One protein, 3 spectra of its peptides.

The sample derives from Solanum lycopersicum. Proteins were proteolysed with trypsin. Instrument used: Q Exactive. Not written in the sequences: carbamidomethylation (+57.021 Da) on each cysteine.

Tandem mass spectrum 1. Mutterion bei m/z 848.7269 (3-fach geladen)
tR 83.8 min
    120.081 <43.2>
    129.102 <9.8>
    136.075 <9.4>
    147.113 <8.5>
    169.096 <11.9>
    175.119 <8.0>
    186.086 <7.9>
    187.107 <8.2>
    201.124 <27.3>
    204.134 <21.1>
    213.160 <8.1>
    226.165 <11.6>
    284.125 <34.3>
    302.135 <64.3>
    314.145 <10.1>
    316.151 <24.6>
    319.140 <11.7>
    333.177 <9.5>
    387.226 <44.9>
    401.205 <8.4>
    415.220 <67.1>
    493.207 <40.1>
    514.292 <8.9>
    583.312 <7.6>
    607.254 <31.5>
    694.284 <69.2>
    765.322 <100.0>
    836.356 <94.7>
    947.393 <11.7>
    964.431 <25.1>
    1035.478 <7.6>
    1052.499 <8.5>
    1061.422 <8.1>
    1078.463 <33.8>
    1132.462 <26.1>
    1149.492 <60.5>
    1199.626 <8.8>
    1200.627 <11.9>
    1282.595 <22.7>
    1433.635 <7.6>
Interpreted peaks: 120.081 [immonium F], 129.102 [y1-H2O], 147.113 [y1], 169.096 [b2-H2O], 186.086 [int(AN)], 187.107 [b2], 204.134 [y2], 213.160 [int(IV)], 284.125 [b3-H2O], 302.135 [b3], 314.145 [int(ANQ)], 316.151 [y3-NH3], 319.140 [int(FNG)], 333.177 [y3], 387.226 [a4], 415.220 [b4], 493.207 [y4], 514.292 [b5], 583.312 [b6-H2O], 607.254 [y5], 694.284 [y6], 765.322 [y7], 836.356 [y8], 947.393 [y9-NH3], 1061.422 [y10-NH3], 1078.463 [y10], 1132.462 [y11-NH3], 1149.492 [y11], 1282.595 [b12], 1433.635 [y14]
Best hit: VSDIVSESFFNGIANQAASNCEGK
Assignment confidence: high, 99%

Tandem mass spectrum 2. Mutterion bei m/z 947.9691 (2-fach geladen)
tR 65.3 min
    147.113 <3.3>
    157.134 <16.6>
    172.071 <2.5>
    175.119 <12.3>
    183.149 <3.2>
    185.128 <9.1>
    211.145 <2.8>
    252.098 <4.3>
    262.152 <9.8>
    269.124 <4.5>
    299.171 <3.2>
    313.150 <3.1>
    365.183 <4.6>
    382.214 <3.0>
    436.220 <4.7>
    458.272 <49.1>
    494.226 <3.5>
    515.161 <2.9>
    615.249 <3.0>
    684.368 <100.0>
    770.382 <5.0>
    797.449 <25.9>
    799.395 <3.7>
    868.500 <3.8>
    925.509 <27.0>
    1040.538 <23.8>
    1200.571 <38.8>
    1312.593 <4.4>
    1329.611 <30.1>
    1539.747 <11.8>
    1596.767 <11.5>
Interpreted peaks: 157.134 [a2], 172.071 [int(NG)], 175.119 [y1], 183.149 [int(PL-CO)], 185.128 [b2], 211.145 [int(PL)], 262.152 [y2], 269.124 [int(NGP)], 299.171 [b3], 436.220 [b5-NH3], 458.272 [y4], 615.249 [int(PLECD)], 684.368 [y6], 770.382 [y14++], 797.449 [y7], 925.509 [y9], 1040.538 [y10], 1200.571 [y11], 1312.593 [y12-NH3], 1329.611 [y12], 1539.747 [y14], 1596.767 [y15]
Best hit: AINGPLECDGALPEPVSR
Assignment confidence: high, 99%

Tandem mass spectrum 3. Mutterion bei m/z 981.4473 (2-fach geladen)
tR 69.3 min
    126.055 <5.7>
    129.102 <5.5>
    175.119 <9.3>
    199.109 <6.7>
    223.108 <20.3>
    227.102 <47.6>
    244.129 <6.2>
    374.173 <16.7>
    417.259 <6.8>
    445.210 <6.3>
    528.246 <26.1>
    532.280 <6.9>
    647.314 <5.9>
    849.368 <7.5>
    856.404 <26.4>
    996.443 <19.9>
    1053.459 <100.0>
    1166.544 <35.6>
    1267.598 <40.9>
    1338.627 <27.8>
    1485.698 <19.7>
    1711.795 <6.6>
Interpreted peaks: 175.119 [y1], 199.109 [int(PE-CO)], 223.108 [a2], 227.102 [int(PE)], 374.173 [int(PEF)], 417.259 [y3], 445.210 [int(PEFA)], 532.280 [y4], 647.314 [y5], 849.368 [y7], 856.404 [y15++], 996.443 [y8], 1053.459 [y9], 1166.544 [y10], 1267.598 [y11], 1338.627 [y12], 1485.698 [y13], 1711.795 [y15]
Best hit: SYPEFATIGFSDDDNKR
Assignment confidence: high, 99%

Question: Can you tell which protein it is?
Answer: Chitin-binding type-1 domain-containing protein (LOC101243897, A0A3Q7GW82).

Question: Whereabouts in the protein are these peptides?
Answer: VSDIVSESFFNGIANQAASNCEGK (85-108), SYPEFATIGFSDDDNKR (122-138), AINGPLECDGALPEPVSR (250-267).

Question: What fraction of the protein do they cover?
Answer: The sequence coverage is 59 of 289 residues, equal to 20%.